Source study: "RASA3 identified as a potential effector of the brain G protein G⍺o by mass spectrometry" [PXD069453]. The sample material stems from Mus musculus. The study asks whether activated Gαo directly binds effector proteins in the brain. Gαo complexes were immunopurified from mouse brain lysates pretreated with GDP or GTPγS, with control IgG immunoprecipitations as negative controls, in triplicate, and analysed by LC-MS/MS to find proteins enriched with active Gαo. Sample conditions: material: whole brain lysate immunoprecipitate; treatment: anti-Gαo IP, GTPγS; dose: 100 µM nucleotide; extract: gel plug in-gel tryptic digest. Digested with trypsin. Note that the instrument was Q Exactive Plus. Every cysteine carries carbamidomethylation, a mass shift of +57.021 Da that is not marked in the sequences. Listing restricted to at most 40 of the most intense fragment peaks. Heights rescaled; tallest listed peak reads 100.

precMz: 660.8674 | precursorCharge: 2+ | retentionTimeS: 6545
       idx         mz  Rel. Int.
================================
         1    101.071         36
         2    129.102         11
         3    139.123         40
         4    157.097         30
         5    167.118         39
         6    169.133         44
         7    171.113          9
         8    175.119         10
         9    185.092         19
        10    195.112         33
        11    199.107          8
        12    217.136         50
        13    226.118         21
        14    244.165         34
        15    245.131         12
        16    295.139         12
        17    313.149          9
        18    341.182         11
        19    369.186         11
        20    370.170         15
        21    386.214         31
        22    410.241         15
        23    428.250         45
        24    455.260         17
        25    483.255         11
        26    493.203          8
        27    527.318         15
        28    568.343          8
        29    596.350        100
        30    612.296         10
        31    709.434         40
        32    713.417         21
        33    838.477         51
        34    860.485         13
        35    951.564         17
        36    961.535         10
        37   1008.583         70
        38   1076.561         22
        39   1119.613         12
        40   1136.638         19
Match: SPQGLELPLPNR (99%)
Mods: none
Calculated monoisotopic mass: 1319.7197 Da
Matched intensity: 56%
Bonds covered: 8 of 11
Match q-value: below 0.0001
From protein: Ankyrin-2 (Ank2, Q8C8R3)
Peak assignments: imm. Q (101.071) | a2 (157.097) | internal-GL (171.113) | y1 (175.119) | b2 (185.092) | internal-PQ (226.118) | b3-H2O (295.139) | b3 (313.149) | y3-NH3 (369.186) | b4 (370.170) | y3 (386.214) | a5 (455.260) | b5 (483.255) | y5 (596.350) | b6 (612.296) | y6 (709.434) | y7 (838.477) | y8 (951.564) | y9 (1008.583) | y10-NH3 (1119.613) | y10 (1136.638)